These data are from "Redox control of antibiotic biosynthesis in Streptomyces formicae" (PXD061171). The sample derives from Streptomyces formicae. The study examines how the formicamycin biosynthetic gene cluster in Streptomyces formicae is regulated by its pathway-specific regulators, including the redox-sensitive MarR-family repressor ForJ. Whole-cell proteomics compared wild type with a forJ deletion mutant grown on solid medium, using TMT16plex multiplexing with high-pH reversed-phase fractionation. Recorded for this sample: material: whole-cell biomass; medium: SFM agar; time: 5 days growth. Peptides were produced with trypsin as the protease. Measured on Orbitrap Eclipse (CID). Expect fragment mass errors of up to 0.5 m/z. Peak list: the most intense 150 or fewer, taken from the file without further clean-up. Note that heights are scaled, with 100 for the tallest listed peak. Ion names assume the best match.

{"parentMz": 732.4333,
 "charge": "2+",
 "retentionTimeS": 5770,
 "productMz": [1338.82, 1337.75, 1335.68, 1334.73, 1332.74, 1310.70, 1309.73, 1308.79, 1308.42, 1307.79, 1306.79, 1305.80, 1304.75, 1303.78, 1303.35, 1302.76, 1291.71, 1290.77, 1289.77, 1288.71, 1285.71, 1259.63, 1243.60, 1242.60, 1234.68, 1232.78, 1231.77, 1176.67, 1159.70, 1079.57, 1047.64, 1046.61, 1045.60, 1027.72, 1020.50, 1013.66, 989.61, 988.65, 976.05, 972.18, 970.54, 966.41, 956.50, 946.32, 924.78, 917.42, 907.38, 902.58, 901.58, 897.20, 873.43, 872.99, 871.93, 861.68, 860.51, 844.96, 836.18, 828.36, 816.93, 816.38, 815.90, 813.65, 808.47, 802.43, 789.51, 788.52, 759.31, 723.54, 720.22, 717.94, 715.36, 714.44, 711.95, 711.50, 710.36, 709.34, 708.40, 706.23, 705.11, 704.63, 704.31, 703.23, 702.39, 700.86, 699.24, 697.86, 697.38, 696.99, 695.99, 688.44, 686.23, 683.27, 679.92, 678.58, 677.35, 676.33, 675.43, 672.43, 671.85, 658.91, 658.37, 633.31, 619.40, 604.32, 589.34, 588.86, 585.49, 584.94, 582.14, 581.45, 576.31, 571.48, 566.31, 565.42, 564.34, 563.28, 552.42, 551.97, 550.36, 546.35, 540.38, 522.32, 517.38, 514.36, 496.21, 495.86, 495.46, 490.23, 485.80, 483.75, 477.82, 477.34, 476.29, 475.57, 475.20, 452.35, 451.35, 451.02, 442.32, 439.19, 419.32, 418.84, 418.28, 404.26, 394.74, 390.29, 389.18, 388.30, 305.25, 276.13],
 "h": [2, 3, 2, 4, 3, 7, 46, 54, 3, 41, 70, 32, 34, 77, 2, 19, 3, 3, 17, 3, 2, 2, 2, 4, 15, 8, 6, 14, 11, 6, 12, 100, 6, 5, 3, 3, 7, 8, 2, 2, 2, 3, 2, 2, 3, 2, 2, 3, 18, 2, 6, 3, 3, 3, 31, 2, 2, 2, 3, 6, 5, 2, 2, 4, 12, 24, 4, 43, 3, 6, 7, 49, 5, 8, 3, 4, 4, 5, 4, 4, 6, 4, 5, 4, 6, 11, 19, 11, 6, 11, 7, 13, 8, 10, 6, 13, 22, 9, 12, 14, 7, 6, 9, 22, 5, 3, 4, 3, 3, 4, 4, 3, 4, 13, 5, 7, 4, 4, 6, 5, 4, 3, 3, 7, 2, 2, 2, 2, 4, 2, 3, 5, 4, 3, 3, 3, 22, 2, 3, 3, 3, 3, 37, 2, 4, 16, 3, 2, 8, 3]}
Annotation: {"390.29": "a1", "418.28": "b1", "476.29": "y4", "563.28": "y5", "604.32": "b3", "675.43": "b4", "723.54": "p-H2O++", "788.52": "b5", "789.51": "y7", "860.51": "y8", "861.68": "y8 M+1", "901.58": "b6", "902.58": "b6 M+1", "988.65": "b7", "1045.60": "b8", "1046.61": "y10", "1047.64": "y10 M+1", "1176.67": "b9", "1289.77": "b10", "1290.77": "b10 M+1"}
Proposed peptides:
1) (+304.21)-IGEALLSGMIR: secure
Modifications: a TMTpro tag on the N-terminus
Elemental formula: C58[13C]7H115N15[15N]2O18S
Monoisotopic mass: 1462.8502 Da
Precursor error: +1.2 ppm
Intensity explained: 28%
Backbone bonds with an ion: 9 of 10
Protein match: Pyrroline-5-carboxylate reductase (proC, A0A291QCV9)
Location: 17-27
Taxon: Streptomyces formicae